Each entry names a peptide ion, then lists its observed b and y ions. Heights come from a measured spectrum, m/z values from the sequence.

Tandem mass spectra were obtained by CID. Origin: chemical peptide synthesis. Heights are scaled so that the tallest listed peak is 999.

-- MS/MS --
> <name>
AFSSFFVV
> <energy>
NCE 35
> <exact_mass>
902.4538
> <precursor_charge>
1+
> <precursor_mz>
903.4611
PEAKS
786.382: 999 (b7), 687.314: 280 (b6), 540.245: 70 (b5), 685.356: 30 (y6), 364.223: 20 (y3), 511.292: 20 (y4)
832.424: 20 (y7), 598.324: 10 (y5)

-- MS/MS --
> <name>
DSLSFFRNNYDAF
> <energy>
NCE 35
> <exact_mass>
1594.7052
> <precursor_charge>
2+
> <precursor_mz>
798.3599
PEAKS
715.820: 999 (b12^2), 680.302: 370 (b11^2), 1244.569: 220 (b10), 1046.469: 150 (y8), 1359.596: 130 (b11), 697.319: 120 (b6)
1081.506: 120 (b9), 853.420: 110 (b7), 899.401: 110 (y7), 622.788: 100 (b10^2), 1193.537: 70 (y9), 1280.569: 60 (y10)
743.299: 50 (y6), 967.463: 50 (b8), 352.150: 40 (y3), 515.214: 40 (y4), 403.182: 30 (b4), 1430.634: 30 (b12)
541.257: 20 (b9^2), 550.251: 20 (b5), 640.788: 20 (y10^2), 237.123: 10 (y2), 316.150: 10 (b3), 597.272: 10 (y9^2)
629.257: 10 (y5)

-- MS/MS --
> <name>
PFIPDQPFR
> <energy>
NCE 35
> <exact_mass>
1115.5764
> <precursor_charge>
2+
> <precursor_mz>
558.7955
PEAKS
759.378: 999 (y6), 245.128: 490 (b2), 358.213: 370 (b3), 872.462: 140 (y7), 547.299: 110 (y4), 436.735: 100 (y7^2)
570.292: 50 (b5), 419.240: 30 (y3), 380.193: 20 (y6^2), 698.351: 20 (b6), 662.326: 10 (y5), 1019.531: 10 (y8)

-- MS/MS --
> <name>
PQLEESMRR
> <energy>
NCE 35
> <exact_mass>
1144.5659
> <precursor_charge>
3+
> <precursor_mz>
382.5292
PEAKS
460.735: 999 (y7^2), 524.764: 819 (y8^2), 275.150: 270 (y4^2), 339.203: 220 (b3), 226.119: 180 (b2), 404.193: 110 (y6^2)
486.234: 50 (b8^2), 468.245: 40 (b4), 175.119: 30 (y1), 331.220: 30 (y2), 597.288: 30 (b5)

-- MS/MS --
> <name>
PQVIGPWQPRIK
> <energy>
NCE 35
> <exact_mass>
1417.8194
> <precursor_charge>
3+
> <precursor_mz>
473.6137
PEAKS
513.351: 999 (y4), 597.361: 739 (y10^2), 547.827: 370 (y9^2), 661.391: 310 (y11^2), 226.119: 300 (b2), 325.187: 250 (b3)
438.271: 250 (b4), 491.285: 220 (y8^2), 495.293: 190 (b5), 641.409: 170 (y5), 592.345: 130 (b6), 462.774: 120 (y7^2)
257.179: 110 (y4^2), 778.425: 90 (b7), 636.864: 80 (b11^2), 580.322: 60 (b10^2), 414.248: 40 (y6^2), 827.489: 40 (y6)
416.298: 30 (y3), 981.563: 30 (y8), 260.197: 20 (y2), 906.483: 20 (b8), 147.113: 10 (y1), 321.208: 10 (y5^2)